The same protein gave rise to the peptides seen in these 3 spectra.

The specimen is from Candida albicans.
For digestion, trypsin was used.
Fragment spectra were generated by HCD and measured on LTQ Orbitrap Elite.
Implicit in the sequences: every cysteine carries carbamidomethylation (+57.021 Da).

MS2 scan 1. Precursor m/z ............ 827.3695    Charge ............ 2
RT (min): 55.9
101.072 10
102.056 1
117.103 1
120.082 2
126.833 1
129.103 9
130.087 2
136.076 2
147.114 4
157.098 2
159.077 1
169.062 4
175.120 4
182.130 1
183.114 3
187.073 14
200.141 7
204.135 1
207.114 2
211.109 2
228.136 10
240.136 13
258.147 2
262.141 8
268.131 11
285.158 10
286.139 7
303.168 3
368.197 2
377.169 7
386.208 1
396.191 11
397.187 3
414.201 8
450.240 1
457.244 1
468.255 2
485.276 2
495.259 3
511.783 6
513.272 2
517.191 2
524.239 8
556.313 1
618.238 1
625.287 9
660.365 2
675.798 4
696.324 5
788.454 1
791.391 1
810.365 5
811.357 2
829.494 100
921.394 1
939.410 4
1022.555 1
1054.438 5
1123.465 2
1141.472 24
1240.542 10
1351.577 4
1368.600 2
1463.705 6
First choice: EGVQVSDENATFDDK
How sure: 99%
Labelled peaks: 147.114 [y1] | 262.141 [y2] | 377.169 [y3] | 524.239 [y4] | 625.287 [y5] | 696.324 [y6] | 810.365 [y7] | 939.410 [y8] | 1054.438 [y9] | 1141.472 [y10] | 1240.542 [y11] | 1368.600 [y12] | 187.073 [b2] | 286.139 [b3] | 414.201 [b4] | 513.272 [b5] | 129.103 [y1-H2O] | 130.087 [y1-NH3] | 921.394 [y8-H2O] | 1123.465 [y10-H2O] | 1351.577 [y12-NH3] | 675.798 [y12-H2O 2+] | 169.062 [b2-H2O] | 268.131 [b3-H2O] | 396.191 [b4-H2O] | 495.259 [b5-H2O] | 102.056 [a1] | 159.077 [a2] | 258.147 [a3] | 386.208 [a4] | 485.276 [a5] | 157.098 [internal GV] | 200.141 [internal VQ-CO] | 228.136 [internal VQ] | 285.158 [internal GVQ] | 101.072 [imm Q] | 120.082 [imm F]

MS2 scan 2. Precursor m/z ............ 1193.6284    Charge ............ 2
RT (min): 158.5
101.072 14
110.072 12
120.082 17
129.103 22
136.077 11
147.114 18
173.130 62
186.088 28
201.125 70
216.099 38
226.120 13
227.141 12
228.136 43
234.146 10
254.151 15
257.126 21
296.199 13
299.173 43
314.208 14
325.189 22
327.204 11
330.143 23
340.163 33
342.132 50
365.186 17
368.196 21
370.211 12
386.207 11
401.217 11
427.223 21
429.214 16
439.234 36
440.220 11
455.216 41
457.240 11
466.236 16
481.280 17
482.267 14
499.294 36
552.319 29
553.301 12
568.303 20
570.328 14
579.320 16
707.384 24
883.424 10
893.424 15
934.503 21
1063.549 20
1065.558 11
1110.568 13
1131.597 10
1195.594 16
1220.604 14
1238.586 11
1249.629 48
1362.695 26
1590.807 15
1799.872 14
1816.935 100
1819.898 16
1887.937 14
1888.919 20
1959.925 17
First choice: TVINAAPEDIIWENLQLTSMK
How sure: 99%
Labelled peaks: 147.114 [y1] | 365.186 [y3] | 466.236 [y4] | 579.320 [y5] | 707.384 [y6] | 934.503 [y8] | 1063.549 [y9] | 1249.629 [y10] | 1362.695 [y11] | 1590.807 [y13] | 1816.935 [y15] | 1887.937 [y16] | 201.125 [b2] | 314.208 [b3] | 499.294 [b5] | 570.328 [b6] | 129.103 [y1-H2O] | 1799.872 [y15-NH3] | 296.199 [b3-H2O] | 481.280 [b5-H2O] | 482.267 [b5-NH3] | 552.319 [b6-H2O] | 553.301 [b6-NH3] | 893.424 [b9-H2O] | 173.130 [a2] | 186.088 [internal NA] | 228.136 [internal IN] | 257.126 [internal NAA] | 299.173 [internal INA] | 327.204 [internal VIN] | 342.132 [internal PED] | 370.211 [internal INAA] | 429.214 [internal IWE] | 455.216 [internal PEDI] | 568.303 [internal PEDII] | 101.072 [imm Q]

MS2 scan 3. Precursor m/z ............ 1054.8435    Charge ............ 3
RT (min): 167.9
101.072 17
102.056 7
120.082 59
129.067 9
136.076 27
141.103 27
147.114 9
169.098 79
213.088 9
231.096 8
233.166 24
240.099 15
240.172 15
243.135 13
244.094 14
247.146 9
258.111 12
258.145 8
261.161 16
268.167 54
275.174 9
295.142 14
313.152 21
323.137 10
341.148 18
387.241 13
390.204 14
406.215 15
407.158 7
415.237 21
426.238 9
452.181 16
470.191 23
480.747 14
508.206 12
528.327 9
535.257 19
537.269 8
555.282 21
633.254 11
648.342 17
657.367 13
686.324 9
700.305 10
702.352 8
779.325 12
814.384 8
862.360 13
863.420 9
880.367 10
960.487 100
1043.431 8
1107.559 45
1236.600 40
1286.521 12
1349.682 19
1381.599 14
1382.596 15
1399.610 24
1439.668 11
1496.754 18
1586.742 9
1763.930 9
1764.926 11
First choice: EQTEYQTYDQLPAVFIEFPSQLEMQK
How sure: 99%
Labelled peaks: 147.114 [y1] | 275.174 [y2] | 406.215 [y3] | 535.257 [y4] | 648.342 [y5] | 960.487 [y8] | 480.747 [y8 2+] | 1107.559 [y9] | 1236.600 [y10] | 1349.682 [y11] | 1496.754 [y12] | 1763.930 [y15] | 258.111 [b2] | 779.325 [b6] | 880.367 [b7] | 1043.431 [b8] | 1286.521 [b10] | 1399.610 [b11] | 258.145 [y2-NH3] | 240.099 [b2-H2O] | 341.148 [b3-H2O] | 470.191 [b4-H2O] | 633.254 [b5-H2O] | 862.360 [b7-H2O] | 1381.599 [b11-H2O] | 102.056 [a1] | 141.103 [internal PA-CO] | 169.098 [internal PA] | 233.166 [internal FI-CO] | 243.135 [internal IE] | 244.094 [internal DQ] | 247.146 [internal VF] | 261.161 [internal FI] | 268.167 [internal PAV] | 295.142 [internal PSQ-H2O] | 313.152 [internal PSQ] | 390.204 [internal FIE] | 407.158 [internal YDQ] | 415.237 [internal PAVF] | 426.238 [internal PSQL] | 508.206 [internal QTYD] | 555.282 [internal PSQLE] | 657.367 [internal PAVFIE] | 686.324 [internal PSQLEM] | 101.072 [imm Q] | 120.082 [imm F] | 136.076 [imm Y] | 1382.596 [b11-H2O iso1] | 1764.926 [y15 iso1]

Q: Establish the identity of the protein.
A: Phm7p (PHM7, A0A1D8PI19).

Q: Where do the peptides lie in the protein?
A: EQTEYQTYDQLPAVFIEFPSQLEMQK (320-345), TVINAAPEDIIWENLQLTSMK (361-381), EGVQVSDENATFDDK (895-909).

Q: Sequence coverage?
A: The coverage comes to 62 of 927 residues, or 7%.